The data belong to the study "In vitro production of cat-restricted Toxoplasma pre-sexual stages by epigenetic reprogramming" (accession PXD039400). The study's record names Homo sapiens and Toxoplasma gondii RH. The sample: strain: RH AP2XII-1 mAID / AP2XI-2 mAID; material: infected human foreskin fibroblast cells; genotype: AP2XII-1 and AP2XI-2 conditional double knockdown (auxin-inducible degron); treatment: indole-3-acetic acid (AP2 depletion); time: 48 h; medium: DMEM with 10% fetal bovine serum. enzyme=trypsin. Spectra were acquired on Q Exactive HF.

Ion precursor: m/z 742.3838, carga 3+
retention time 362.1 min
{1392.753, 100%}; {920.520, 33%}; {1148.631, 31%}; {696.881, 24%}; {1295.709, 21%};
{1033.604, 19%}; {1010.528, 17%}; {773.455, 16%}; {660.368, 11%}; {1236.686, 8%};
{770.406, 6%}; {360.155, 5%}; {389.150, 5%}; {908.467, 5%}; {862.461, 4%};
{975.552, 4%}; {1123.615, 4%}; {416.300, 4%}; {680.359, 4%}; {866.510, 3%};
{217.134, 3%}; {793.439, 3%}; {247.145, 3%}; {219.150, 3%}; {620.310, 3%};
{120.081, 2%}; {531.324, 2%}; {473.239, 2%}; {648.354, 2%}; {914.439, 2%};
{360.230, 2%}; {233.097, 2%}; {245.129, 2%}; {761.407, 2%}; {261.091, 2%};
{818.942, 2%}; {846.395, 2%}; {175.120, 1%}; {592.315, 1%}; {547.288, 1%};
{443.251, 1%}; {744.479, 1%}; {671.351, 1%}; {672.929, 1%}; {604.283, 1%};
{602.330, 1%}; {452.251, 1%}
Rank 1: MEQLSPFPFDLFIEDLKR (prob. 99%)
Mods: none
Formula: C104H157N23O29S
Calculated monoisotopic mass: 2224.1238 Da
Precursor error: +2.6 ppm
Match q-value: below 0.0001
Species: Toxoplasma gondii
Measured neutral mass: 2224.130 Da
Interpreted peaks:
120.08 → immonium F
175.12 → y1
217.13 → internal PF-CO
233.10 → a2
245.13 → internal PF
261.09 → b2
360.16 → internal PFD
389.15 → b3
416.30 → y3
452.25 → y7-NH3++
473.24 → internal PFDL
531.32 → y4
620.31 → internal PFDLF
648.35 → y10++
660.37 → y5
696.88 → y11++
761.41 → y12-H2O++
773.46 → y6
818.94 → y13++
862.46 → y14++
920.52 → y7
1033.60 → y8
1148.63 → y9
1295.71 → y10
1392.75 → y11